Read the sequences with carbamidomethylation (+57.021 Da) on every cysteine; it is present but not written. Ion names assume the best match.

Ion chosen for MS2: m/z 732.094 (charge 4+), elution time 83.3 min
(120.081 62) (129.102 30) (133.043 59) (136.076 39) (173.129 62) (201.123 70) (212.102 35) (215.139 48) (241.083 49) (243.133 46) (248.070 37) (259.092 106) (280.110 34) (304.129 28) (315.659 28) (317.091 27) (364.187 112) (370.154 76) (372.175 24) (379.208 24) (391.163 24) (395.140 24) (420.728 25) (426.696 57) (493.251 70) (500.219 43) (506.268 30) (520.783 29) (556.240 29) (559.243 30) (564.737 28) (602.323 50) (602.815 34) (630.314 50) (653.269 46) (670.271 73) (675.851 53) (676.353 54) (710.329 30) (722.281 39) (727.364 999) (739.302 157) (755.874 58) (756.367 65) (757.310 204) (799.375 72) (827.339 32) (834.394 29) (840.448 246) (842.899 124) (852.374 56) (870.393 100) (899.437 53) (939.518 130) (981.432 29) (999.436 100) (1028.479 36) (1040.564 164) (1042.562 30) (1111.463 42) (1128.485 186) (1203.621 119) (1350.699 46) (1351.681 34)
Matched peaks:
379.208,y3 +FGR
493.251,y4 +N
630.314,y5 +H
315.659,y5²⁺
727.364,y6 +P
364.187,y6²⁺
840.448,y7 +I
420.728,y7²⁺
939.518,y8 +V
1040.564,y9 +T
520.783,y9²⁺
1203.621,y10 +Y
602.323,y10²⁺
1350.699,y11 +F
675.851,y11²⁺
755.874,y12²⁺ +C
799.375,y13²⁺ +S
842.899,y14²⁺ +S
899.437,y15²⁺ +L
1028.479,y17²⁺ +EE
212.102,b2 +NP
670.271,b7
757.310,b8 +S
870.393,b9 +L
999.436,b10 +E
1128.485,b11 +E
710.329,y6-NH3
834.394,y14-NH3²⁺
739.302,b8-H2O
852.374,b9-H2O
981.432,b10-H2O
1111.463,b11-NH3
173.129,internal-SL-CO
201.123,internal-SL
215.139,internal-LE-CO
241.083,internal-EE-H2O
243.133,internal-LE
248.070,internal-SC
259.092,internal-EE
372.175,internal-LEE
395.140,internal-SCF
120.081,immonium F
133.043,immonium C(cam)
136.076,immonium Y
676.353,y11²⁺ isotope
Interpretation: NPTGDGQSLEELSSCFYTVIPHNFGR
Estimated confidence: probable, 95%
Modifications: only the fixed ones | Formula: C127H189N35O43S | Monoisotopic mass: 2924.3399 Da | Bond coverage: 18 of 25 | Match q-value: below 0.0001 | From protein: Protein mono-ADP-ribosyltransferase PARP3 (Parp3, Q3ULW8) | Species: Mus musculus | Precursor neutral mass: 2924.347 Da | Order not shown by the fragments: N1-P2, T3-Q7, F24-R26

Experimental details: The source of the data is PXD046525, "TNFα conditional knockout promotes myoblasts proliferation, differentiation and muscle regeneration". The sample analysed here came from Mus musculus. Conditions of this sample: material: primary myoblasts; genotype: floxed control (Tnf flox); time: 2 days differentiation; extract: nuclear protein fraction. The proteins underwent trypsin digestion. These are HCD spectra acquired on Orbitrap Exploris 480.